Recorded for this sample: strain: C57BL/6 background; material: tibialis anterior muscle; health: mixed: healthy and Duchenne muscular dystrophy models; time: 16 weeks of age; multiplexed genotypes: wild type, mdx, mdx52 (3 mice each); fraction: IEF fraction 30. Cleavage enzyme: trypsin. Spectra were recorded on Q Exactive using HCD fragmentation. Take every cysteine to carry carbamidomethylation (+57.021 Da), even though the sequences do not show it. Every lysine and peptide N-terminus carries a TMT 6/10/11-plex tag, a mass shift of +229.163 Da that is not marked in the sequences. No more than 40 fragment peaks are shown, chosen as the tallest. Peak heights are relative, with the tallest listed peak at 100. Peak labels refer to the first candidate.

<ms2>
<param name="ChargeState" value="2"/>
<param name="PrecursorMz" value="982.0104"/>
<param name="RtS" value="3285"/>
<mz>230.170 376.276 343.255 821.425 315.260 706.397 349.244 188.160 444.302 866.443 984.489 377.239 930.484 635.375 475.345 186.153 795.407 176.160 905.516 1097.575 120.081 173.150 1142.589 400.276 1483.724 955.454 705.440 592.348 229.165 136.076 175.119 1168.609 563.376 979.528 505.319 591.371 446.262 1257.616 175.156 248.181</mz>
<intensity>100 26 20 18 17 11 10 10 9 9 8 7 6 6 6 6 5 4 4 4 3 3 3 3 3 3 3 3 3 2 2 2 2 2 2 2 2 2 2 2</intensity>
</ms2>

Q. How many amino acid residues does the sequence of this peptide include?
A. Length: 12 residues.

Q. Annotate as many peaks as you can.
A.
376.276 → y1+ +K
475.345 → y2+ +V
635.375 → y3+ +C
795.407 → y4+ +C
866.443 → y5+ +A
979.528 → y6+ +I
1142.589 → y7+ +Y
1257.616 → y8+ +D
343.255 → b1+ +I
444.302 → b2+ +T
591.371 → b3+ +F
706.397 → b4+ +D
821.425 → b5+ +D
984.489 → b6+ +Y
1097.575 → b7+ +I
1168.609 → b8+ +A
315.260 → a1+
563.376 → a3+
120.081 → imm F
136.076 → imm Y
230.170 → cleaved tag

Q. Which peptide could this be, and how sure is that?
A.
1. ITFDDYIACCVK (prob. 99%)